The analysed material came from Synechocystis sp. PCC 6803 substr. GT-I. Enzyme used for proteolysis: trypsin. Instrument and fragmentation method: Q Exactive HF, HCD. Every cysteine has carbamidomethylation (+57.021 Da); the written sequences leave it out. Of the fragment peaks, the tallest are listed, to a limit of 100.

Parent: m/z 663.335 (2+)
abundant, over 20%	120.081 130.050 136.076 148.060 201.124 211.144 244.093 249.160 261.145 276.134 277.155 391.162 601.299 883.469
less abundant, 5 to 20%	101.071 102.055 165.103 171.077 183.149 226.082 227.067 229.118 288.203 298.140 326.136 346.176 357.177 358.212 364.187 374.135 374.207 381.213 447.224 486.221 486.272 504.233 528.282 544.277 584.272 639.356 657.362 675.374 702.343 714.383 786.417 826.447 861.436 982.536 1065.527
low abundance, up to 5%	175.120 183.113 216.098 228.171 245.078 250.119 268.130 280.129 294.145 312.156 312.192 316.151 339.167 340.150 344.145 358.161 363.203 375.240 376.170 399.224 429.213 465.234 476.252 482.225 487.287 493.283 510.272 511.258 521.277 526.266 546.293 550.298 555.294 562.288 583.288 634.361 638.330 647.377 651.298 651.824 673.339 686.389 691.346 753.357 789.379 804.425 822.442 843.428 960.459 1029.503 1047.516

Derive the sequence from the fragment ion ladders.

At charge 2+, a precursor m/z of 663.335 gives a neutral mass of 1324.655 Da.

The y series goes from the C-terminus, and its starting value is water plus a proton (19.018):
y1 148.060: +129.042 = E
y2 261.145: +113.085 = L/I
y3 376.170: +115.025 = D
y4 504.233: +128.063 = Q
y5 651.298: +147.065 = F
y7 861.436: +210.138 = a gap that may be L/I + P (this step gives no order)
Intact peptide (MH+) less the final y ion: 464.23 = an open gap

b ions read from the N-terminal end; the starting point is a proton (1.007):
b2 277.155: +276.148 = a gap that may be L/I + Y (this step gives no order)
b3 364.187: +87.032 = S
b4 465.234: +101.047 = T
b5 562.288: +97.054 = P
b6 675.374: +113.086 = L/I
b7 822.442: +147.068 = F
b9 1065.527: +243.085 = a gap that may be D + Q, or E + N, or G + W (this step gives no order)
From the last b ion to the whole peptide (MH+ - H2O): 242.13 = a gap that may be E + L/I, or K + N (this step gives no order)

Combined: <276.148>STPLFQDLE. These steps give only the mass of each gap. Each L may be isoleucine.

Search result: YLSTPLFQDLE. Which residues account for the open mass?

276.148 Da is YL, whose residues add up to 276.147.
Calculated mass 1324.655 Da; observed 1324.655 Da.

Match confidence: almost certain
Fragment matches: 148.060 [y1], 601.299 [int PLFQD], 249.160 [a2], 136.076 [imm(Y)], 120.081 [imm(F)], 277.155 [b2], 391.162 [int FQD], 201.124 [int LS], 261.145 [y2], 130.050 [y1-H2O], 244.093 [int QD], 276.134 [int FQ], 211.144 [int PL], 229.118 [int DL], 447.224 [b4-H2O], 861.436 [y7], 486.272 [int PLFQ], 346.176 [b3-H2O], 358.212 [int PLF], 486.221 [y4-H2O], 102.055 [imm(E)], 183.149 [int PL-CO], 504.233 [y4], 1065.527 [b9], 357.177 [int QDL], 657.362 [b6-H2O], 364.187 [b3], 675.374 [b6], 714.383 [int PLFQDL], 544.277 [b5-H2O], 101.071 [imm(Q)], 465.234 [b4], 376.170 [y3], 651.298 [y5], 1047.516 [b9-H2O], 804.425 [b7-H2O], 312.192 [int TPL], 399.224 [int LSTP], 216.098 [int QD-CO], 183.113 [int LS-H2O], 562.288 [b5], 822.442 [b7], 647.377 [a6], 843.428 [y7-H2O], 358.161 [y3-H2O]